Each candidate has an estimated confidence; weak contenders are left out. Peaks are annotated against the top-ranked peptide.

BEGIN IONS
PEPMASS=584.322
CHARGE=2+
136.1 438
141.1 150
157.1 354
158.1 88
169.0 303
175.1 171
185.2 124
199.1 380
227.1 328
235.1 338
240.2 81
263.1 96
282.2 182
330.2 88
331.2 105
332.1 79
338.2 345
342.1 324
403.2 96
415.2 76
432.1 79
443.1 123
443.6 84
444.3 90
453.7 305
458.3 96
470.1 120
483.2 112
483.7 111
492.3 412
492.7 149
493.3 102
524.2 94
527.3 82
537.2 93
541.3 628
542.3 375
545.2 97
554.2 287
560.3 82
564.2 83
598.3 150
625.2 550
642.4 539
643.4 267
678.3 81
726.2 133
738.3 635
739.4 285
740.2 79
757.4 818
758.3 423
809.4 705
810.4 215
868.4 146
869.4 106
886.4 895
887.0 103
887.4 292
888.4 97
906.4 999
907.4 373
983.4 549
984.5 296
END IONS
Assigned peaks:
  175.1 y1
  331.2 y3
  541.3 y5
  642.4 y6
  757.4 y7
  886.4 y8
  443.6 y8^2
  983.4 y9
  492.3 y9^2
  185.2 b2
  282.2 b3
  868.4 y8-H2O
  157.1 a2
  643.4 y6+i
  758.3 y7+i
  984.5 y9+i
Candidates, best first:
  AIPEDTPLGVR	almost certain, 99%
Cleavages seen: 7 of 10 | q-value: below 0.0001 | Taxon: Trichodesmium erythraeum

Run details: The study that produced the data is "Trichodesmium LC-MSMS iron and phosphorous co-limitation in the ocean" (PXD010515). Source species: Trichodesmium erythraeum IMS101. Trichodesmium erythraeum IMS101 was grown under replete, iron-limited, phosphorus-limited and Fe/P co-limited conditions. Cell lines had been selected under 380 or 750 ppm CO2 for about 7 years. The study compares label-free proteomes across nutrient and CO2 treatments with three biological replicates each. The sample: strain: IMS101. Enzymatic digestion was performed using trypsin. Tandem mass spectra were obtained on Orbitrap Fusion. Fragment masses are of low resolution, good to about 0.5 m/z.